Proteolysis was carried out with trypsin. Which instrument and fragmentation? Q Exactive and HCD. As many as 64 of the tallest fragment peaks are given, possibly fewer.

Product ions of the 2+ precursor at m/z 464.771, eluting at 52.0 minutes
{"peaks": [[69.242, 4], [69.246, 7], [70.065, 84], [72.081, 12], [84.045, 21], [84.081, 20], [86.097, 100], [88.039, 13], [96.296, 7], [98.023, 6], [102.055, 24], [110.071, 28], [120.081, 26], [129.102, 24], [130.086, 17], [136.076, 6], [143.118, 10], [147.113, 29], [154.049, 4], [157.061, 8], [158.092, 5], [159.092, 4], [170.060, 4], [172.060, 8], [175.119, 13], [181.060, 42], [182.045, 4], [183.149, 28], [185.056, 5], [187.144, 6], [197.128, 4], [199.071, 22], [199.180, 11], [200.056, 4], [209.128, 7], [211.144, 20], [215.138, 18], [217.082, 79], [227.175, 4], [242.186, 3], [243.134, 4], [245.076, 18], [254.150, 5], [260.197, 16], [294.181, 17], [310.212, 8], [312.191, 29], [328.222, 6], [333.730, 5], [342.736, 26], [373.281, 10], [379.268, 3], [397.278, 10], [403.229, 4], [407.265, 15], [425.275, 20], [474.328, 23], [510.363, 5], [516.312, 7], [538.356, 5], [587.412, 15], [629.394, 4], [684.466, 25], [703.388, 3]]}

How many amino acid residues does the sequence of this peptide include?
Its length is 8 residues.

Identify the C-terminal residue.
Lysine, K.

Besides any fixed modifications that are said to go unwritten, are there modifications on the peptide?
None to report.

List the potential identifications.
DEPLTLLK
Estimated probability: 0.99

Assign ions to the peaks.
Imm-P 70.065, Imm-E-H2O 84.045, Imm-K-NH3 84.081, Imm-L/I 86.097, a1+ 88.039, Imm-E 102.055, y1-H2O+ 129.102, y1-NH3+ 130.086, y1+ 147.113, int(PL-CO) 183.149, int(LT-CO) 187.144, int(LT-H2O) 197.128, int(LL-CO) 199.180, int(PL) 211.144, int(LT) 215.138, a2+ 217.082, int(LL) 227.175, y2-H2O+ 242.186, b2+ 245.076, y2+ 260.197, int(PLT-H2O) 294.181, int(LTL-H2O) 310.212, int(PLT) 312.191, int(LTL) 328.222, y6-H2O++ 333.730, y6++ 342.736, y3+ 373.281, int(PLTL) 425.275, y4+ 474.328, int(PLTLL) 538.356, y5+ 587.412, y6+ 684.466

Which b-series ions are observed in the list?
b2.

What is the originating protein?
Uncharacterized protein YkgE (ykgE, P77252), residues 148 to 155.

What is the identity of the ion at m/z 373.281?
What appears at m/z 373.281 is y3+, namely the last 3 residues (LLK), charge 1+.